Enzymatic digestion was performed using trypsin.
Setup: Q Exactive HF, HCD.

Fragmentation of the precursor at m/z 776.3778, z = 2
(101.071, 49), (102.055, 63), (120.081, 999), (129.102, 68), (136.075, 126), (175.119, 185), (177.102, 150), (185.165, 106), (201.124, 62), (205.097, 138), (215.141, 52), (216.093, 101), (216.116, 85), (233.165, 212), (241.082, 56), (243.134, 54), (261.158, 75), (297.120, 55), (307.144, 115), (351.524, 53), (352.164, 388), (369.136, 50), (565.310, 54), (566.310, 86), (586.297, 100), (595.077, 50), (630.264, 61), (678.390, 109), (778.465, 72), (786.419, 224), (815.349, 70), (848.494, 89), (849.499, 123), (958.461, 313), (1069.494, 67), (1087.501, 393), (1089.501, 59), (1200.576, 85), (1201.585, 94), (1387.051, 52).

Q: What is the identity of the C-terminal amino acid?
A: The residue is arginine (R).

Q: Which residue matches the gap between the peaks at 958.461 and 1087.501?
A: The gap amounts to 129.040; the matching residue is glutamate (E) at residue mass 129.043.

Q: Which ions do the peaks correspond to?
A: 175.12 -> y1, 586.30 -> y4, 786.42 -> y6, 958.46 -> y8, 1087.50 -> y9, 205.10 -> b2, 352.16 -> b3, 1069.49 -> y9-H2O, 177.10 -> a2, 201.12 -> int SI, 215.14 -> int IE-CO, 233.17 -> int FI-CO, 243.13 -> int IE, 261.16 -> int FI, 102.06 -> imm. E, 120.08 -> imm. F, 136.08 -> imm. Y

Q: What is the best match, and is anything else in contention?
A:
1) GFFIEGDSIFYTR (prob. 0.99)

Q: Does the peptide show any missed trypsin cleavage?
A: None present.

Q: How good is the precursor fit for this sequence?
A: theoretical_mz=776.3775; error=+0.3 ppm.

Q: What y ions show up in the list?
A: y1, y4, y6, y8 and y9.

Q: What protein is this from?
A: Coatomer WD associated region domain-containing protein (H312_03026, A0A059EY12), residues 281 to 293.